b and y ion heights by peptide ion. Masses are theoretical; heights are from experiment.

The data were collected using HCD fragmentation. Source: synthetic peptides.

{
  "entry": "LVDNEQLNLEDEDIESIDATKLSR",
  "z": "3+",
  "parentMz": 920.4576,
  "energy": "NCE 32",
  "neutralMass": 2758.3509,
  "mz": [990.558, 1119.600, 790.442, 675.415, 974.479, 213.160, 1031.021, 903.526, 860.915, 375.235, 1232.684, 604.378, 917.457, 571.272, 262.151, 503.330, 1591.781, 1347.711, 796.394, 328.187, 1720.824, 495.783, 738.881, 699.331, 175.119, 1476.754, 1274.106, 616.846, 560.304, 442.230, 1095.050, 452.267, 395.725, 674.359, 926.458, 1159.572, 1833.908, 1216.593, 1039.542, 1947.951, 338.211, 1527.681, 1168.584, 302.692],
  "intensity": [100, 99, 93, 69, 57, 48, 41, 38, 35, 35, 34, 32, 30, 29, 27, 26, 26, 26, 25, 22, 18, 17, 16, 16, 15, 15, 15, 14, 13, 12, 12, 12, 10, 9, 8, 7, 7, 7, 6, 5, 5, 4, 3, 2],
  "ann": ["y9", "y10", "y7", "y6", "y17²⁺", "b2", "y18²⁺", "y8", "y15²⁺", "y3", "y11", "y5", "y16²⁺", "b5", "y2", "y4", "y14", "y12", "y14²⁺", "b3", "y15", "y9²⁺", "y13²⁺", "b6", "y1", "y13", "y22²⁺", "y11²⁺", "y10²⁺", "b4", "y19²⁺", "y8²⁺", "y7²⁺", "y12²⁺", "b8", "y20²⁺", "y16", "y21²⁺", "b9", "y17", "y6²⁺", "b13", "b10", "y5²⁺"]
}

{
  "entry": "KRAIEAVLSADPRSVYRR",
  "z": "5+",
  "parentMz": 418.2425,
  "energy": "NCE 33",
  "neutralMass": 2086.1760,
  "mz": [311.851, 175.119, 467.272, 669.404, 768.473, 402.883, 603.821, 340.696, 440.577, 598.367, 384.740, 418.746, 660.363, 335.206, 469.325, 560.305, 577.830, 881.557, 279.500, 356.240, 680.384, 299.687, 373.872, 494.283, 285.203, 143.105, 297.180, 247.645, 166.114],
  "intensity": [100, 14, 13, 4, 4, 3, 3, 3, 2, 2, 2, 2, 2, 1, 1, 1, 1, 1, 1, 1, 1, 1, 1, 1, 1, 1, 1, 1, 1],
  "ann": ["y7³⁺", "y1", "y7²⁺", "b6", "b7", "y10³⁺", "y10²⁺", "y5²⁺", "y11³⁺", "b5", "b7²⁺", "y6²⁺", "y11²⁺", "b6²⁺", "b4", "y9²⁺", "b11²⁺", "b8", "y6³⁺", "b3", "y5", "b5²⁺", "y9³⁺", "y3", "b2", "b2²⁺", "y4²⁺", "y3²⁺", "y2²⁺"]
}

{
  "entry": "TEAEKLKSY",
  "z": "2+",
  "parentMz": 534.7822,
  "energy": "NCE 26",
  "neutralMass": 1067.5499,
  "mz": [838.467, 231.098, 419.737, 269.113, 182.081, 800.451, 672.356, 767.430, 302.135, 638.387, 484.258, 510.292, 397.208, 431.177, 559.272, 967.509, 400.729],
  "intensity": [100, 71, 54, 51, 39, 32, 24, 19, 16, 16, 16, 12, 11, 11, 7, 5, 3],
  "ann": ["y7", "b2", "y7²⁺", "y2", "y1", "b7", "b6", "y6", "b3", "y5", "y8²⁺", "y4", "y3", "b4", "b5", "y8", "b7²⁺"]
}

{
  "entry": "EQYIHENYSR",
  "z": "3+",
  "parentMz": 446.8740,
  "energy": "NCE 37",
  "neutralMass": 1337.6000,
  "mz": [403.183, 668.300, 539.257, 805.359, 262.151, 175.119, 425.214, 459.725, 918.443, 541.257, 258.108, 213.111, 421.172, 131.579],
  "intensity": [100, 74, 44, 34, 19, 18, 17, 7, 3, 3, 2, 1, 1, 1],
  "ann": ["y6²⁺", "y5", "y4", "y6", "y2", "y1", "y3", "y7²⁺", "y7", "y8²⁺", "b2", "y3²⁺", "b3", "y2²⁺"]
}

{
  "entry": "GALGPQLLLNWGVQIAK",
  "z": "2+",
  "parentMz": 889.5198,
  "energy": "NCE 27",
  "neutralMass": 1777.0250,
  "mz": [740.438, 1028.589, 1141.673, 915.505, 825.490, 615.382, 801.462, 1254.757, 768.948, 637.367, 459.293, 218.150, 750.451, 1479.868, 331.234, 396.224, 863.535, 147.113, 1536.890, 524.283, 977.578, 299.171, 1319.747, 242.150, 558.361, 1631.927, 1382.815, 861.009, 1447.806, 1560.890],
  "intensity": [100, 99, 93, 82, 44, 42, 42, 40, 38, 35, 31, 29, 25, 19, 18, 17, 15, 15, 14, 14, 11, 10, 8, 8, 7, 5, 5, 5, 5, 3],
  "ann": ["y13²⁺", "y9", "y10", "y8", "y15²⁺", "y6", "y7", "y11", "y14²⁺", "b7", "y4", "y2", "b8", "y13", "y3", "b5", "b9", "y1", "y14", "b6", "b10", "b4", "b13", "b3", "y5", "b16", "y12", "y16²⁺", "b14", "b15"]
}

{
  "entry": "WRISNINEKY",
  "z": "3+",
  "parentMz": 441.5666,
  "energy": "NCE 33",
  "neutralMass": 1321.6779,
  "mz": [657.347, 553.262, 310.176, 543.304, 182.081, 343.188, 439.219, 770.431, 666.346, 456.272, 329.177, 507.262, 867.421, 568.807, 272.156],
  "intensity": [100, 23, 20, 16, 12, 9, 7, 5, 4, 3, 2, 2, 2, 1, 1],
  "ann": ["b5", "y4", "y2", "b4", "y1", "b2", "y3", "b6", "y5", "b3", "b5²⁺", "b8²⁺", "y7", "y9²⁺", "b4²⁺"]
}

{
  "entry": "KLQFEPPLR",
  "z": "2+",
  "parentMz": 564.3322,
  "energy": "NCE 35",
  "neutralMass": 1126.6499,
  "mz": [482.309, 886.478, 758.420, 999.562, 175.119, 611.351, 242.186, 370.245, 241.658, 646.356, 385.256, 517.313, 288.203, 500.285, 953.545, 443.743, 743.409, 372.208, 323.682],
  "intensity": [100, 49, 38, 31, 16, 15, 10, 9, 7, 7, 6, 2, 2, 2, 1, 1, 1, 1, 1],
  "ann": ["y4", "y7", "y6", "y8", "y1", "y5", "b2", "b3", "y4²⁺", "b5", "y3", "b4", "y2", "y8²⁺", "b8", "y7²⁺", "b6", "b6²⁺", "b5²⁺"]
}

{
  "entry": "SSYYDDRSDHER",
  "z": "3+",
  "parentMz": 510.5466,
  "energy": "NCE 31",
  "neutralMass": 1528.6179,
  "mz": [678.284, 596.753, 457.707, 515.221, 721.800, 175.071, 441.220, 400.194, 175.119, 643.279, 338.135],
  "intensity": [100, 74, 29, 27, 26, 14, 14, 8, 8, 2, 2],
  "ann": ["y10²⁺", "y9²⁺", "y7²⁺", "y8²⁺", "y11²⁺", "b2", "y3", "y6²⁺", "y1", "y5", "b3"]
}

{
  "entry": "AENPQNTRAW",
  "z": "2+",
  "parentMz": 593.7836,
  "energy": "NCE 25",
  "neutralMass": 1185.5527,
  "mz": [436.722, 493.744, 872.437, 201.087, 315.130, 647.326, 986.480, 533.283, 205.097, 276.134, 432.235, 775.385, 491.739, 911.433, 982.470, 540.241, 388.196, 456.220, 558.265, 654.284, 412.183, 755.332, 1115.523],
  "intensity": [100, 74, 62, 38, 34, 13, 12, 10, 8, 7, 7, 5, 4, 3, 3, 2, 2, 2, 2, 2, 1, 1, 1],
  "ann": ["y7²⁺", "y8²⁺", "y7", "b2", "b3", "y5", "y8", "y4", "y1", "y2", "y3", "y6", "b9²⁺", "b8", "b9", "b5", "y6²⁺", "b8²⁺", "y9²⁺", "b6", "b4", "b7", "y9"]
}

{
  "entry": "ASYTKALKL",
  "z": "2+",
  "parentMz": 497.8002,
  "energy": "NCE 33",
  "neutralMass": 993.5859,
  "mz": [673.461, 260.197, 159.076, 418.766, 622.320, 462.282, 836.524, 572.413, 132.102, 735.404, 923.556, 444.318, 551.282, 373.281, 423.187, 337.234, 863.499, 322.140],
  "intensity": [100, 64, 64, 54, 51, 49, 48, 42, 39, 36, 30, 28, 28, 22, 17, 12, 11, 7],
  "ann": ["y6", "y2", "b2", "y7²⁺", "b6", "y8²⁺", "y7", "y5", "y1", "b7", "y8", "y4", "b5", "y3", "b4", "y6²⁺", "b8", "b3"]
}

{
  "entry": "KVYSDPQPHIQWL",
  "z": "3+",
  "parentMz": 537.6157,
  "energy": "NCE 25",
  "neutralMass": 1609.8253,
  "mz": [647.333, 740.373, 132.102, 593.293, 318.181, 793.436, 583.304, 509.777, 526.762, 818.404, 409.706, 345.676, 228.171, 446.240, 690.346, 391.234, 741.872, 478.266, 1165.600, 692.338],
  "intensity": [100, 76, 39, 30, 18, 10, 8, 8, 7, 3, 2, 2, 2, 2, 2, 1, 1, 1, 1, 1],
  "ann": ["b11²⁺", "b12²⁺", "y1", "b5", "y2", "y6", "b10²⁺", "y8²⁺", "b9²⁺", "b7", "b7²⁺", "b6²⁺", "b2", "y3", "b6", "b3", "y12²⁺", "b4", "b10", "y11²⁺"]
}